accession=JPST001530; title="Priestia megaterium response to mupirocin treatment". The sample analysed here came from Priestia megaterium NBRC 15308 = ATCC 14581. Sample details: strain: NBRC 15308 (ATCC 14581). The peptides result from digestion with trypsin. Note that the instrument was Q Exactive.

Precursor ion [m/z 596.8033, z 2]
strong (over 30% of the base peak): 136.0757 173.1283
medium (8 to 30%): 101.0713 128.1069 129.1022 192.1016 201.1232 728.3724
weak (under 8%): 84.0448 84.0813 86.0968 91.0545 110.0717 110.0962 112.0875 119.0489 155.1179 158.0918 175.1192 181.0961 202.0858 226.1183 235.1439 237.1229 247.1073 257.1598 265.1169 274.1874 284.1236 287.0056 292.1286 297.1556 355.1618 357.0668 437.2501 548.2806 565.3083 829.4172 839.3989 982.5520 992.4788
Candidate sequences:
  TVYTYQYVR (confidence 99%)
Mods: none | Calculated monoisotopic mass: 1191.5924 Da | Error: -0.3 ppm | Share of listed intensity explained: 77% | Bonds covered: 7 of 8 | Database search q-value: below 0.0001 | From protein: Holliday junction branch migration complex subunit RuvA (ruvA, A0A0B6AMG2) | Location: 44-52 | Order not fixed by the main ion series: T1-V2
Fragment ions: immonium Q-NH3 at 84.04; immonium Q at 101.07; immonium R-NH3 at 112.09; immonium Y at 136.08; y1-NH3 at 158.09; a2 at 173.13; y1 at 175.12; b2 at 201.12; internal YT-CO at 237.12; internal YT-H2O at 247.11; y2-NH3 at 257.16; internal YT at 265.12; y2 at 274.19; internal YQ at 292.13; y3 at 437.25; y4-NH3 at 548.28; y4 at 565.31; y5 at 728.37; y6 at 829.42; y7 at 992.48